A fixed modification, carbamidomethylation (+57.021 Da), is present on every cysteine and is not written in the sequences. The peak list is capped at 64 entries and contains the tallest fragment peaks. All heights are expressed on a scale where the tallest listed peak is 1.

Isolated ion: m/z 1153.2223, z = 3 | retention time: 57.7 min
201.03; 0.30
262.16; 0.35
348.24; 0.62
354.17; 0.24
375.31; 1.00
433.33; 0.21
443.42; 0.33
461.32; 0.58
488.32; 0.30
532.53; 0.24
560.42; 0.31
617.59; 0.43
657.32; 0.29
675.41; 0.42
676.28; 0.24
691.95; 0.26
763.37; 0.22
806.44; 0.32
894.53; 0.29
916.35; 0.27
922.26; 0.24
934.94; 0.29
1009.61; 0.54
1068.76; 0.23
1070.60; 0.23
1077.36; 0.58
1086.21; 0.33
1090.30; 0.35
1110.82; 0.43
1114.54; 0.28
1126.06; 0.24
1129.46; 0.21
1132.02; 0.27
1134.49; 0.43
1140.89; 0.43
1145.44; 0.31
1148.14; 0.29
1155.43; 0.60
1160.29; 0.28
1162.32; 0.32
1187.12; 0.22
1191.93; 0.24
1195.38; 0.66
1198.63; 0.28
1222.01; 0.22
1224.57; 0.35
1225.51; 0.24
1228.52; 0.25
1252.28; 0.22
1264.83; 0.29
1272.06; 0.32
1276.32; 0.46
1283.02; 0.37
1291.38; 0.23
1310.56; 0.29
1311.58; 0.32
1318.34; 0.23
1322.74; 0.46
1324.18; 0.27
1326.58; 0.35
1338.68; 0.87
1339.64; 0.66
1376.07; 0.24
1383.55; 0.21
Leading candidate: SLFLVDMPQQYGNLDAIDVNNTDNYEILSR
How sure: 99%
Formula: C151H233N39O52S
Explained intensity: 42%
Bond coverage: 15 of 29
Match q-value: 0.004
Taxon: Caenorhabditis elegans
Explained peaks: 375.31 y(3); 1338.68 y(11); 348.24 b(3); 461.32 b(4); 1009.61 y(8); 1322.74 b(11); 617.59 y(5); 675.41 b(6); 1283.02 b(23) 2+; 1224.57 y(10); 1326.58 y(23) 2+; 262.16 y(2); 806.44 b(7); 560.42 b(5); 201.03 b(2); 488.32 y(4); 657.32 b(6)-H2O; 894.53 y(7); 1225.51 y(10) isotope; 676.28 b(6) isotope; 1068.76 y(19) 2+; 763.37 y(6)-NH3; 433.33 a(4)

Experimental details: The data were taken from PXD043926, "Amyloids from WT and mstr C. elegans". The biological material was derived from Caenorhabditis elegans. The study profiles the amyloid proteome of Caenorhabditis elegans, comparing wild-type (N2) worms with an mstr strain. Amyloids were enriched from young adult worms and analysed by bottom-up proteomics. Sample conditions: strain: N2; genotype: wild type; material: whole worms; time: young adult; extract: amyloid enrichment (water-recovered, NaCl-precipitated insoluble fraction). Protein digestion was performed with trypsin. Peptides were fragmented with HCD and the spectra were recorded on Orbitrap Fusion Lumos. The fragment scans are low resolution (about ±0.5 m/z).